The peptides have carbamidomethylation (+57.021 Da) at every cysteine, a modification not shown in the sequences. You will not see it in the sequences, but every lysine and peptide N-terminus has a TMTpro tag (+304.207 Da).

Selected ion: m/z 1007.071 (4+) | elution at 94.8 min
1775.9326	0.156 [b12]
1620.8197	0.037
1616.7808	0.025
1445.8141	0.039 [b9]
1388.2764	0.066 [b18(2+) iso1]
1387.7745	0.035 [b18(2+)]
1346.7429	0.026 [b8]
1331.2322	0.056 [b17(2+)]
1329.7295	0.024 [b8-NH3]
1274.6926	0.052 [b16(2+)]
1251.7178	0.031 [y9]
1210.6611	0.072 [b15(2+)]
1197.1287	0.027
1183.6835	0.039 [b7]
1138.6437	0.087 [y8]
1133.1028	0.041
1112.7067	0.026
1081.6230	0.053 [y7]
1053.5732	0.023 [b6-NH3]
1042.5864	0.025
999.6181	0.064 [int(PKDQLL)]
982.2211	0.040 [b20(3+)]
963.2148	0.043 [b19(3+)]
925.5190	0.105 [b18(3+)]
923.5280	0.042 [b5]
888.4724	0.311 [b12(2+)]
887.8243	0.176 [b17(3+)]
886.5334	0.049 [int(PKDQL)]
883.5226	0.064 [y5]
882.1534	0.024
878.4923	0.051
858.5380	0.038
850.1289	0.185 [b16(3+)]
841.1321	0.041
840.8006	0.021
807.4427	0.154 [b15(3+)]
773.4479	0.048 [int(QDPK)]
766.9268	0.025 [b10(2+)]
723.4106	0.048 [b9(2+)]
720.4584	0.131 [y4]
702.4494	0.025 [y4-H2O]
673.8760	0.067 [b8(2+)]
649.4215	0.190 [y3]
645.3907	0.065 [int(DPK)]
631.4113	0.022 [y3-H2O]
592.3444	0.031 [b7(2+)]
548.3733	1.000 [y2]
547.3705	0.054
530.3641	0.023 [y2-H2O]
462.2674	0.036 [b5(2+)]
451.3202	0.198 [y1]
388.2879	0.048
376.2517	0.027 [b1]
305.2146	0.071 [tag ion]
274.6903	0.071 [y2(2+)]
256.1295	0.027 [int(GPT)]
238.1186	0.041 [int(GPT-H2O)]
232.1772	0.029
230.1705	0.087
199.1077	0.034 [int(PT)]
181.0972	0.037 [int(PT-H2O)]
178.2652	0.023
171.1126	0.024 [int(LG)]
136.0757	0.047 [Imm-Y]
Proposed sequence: AYLRDFIYVSQDPKDQLLLGPTYATPK - 0.99
Modified residues: only the fixed ones
Formula: C169[13C]21H297N37[15N]6O51
Calculated monoisotopic mass: 4024.2495 Da
Intensity explained: 88%
Bonds covered: 18 of 26
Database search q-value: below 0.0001
Protein match: Trifunctional enzyme subunit beta, mitochondrial (Hadhb, Q99JY0)
Location: 336-362
Observed mass: 4024.255 Da

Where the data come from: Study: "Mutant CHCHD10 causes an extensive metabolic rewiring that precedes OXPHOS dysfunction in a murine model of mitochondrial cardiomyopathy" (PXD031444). The sample originates from Mus musculus. Conditions of this sample: material: heart. Proteins were digested with trypsin. The mass spectrometer used was Orbitrap Fusion Lumos, with HCD as the fragmentation method.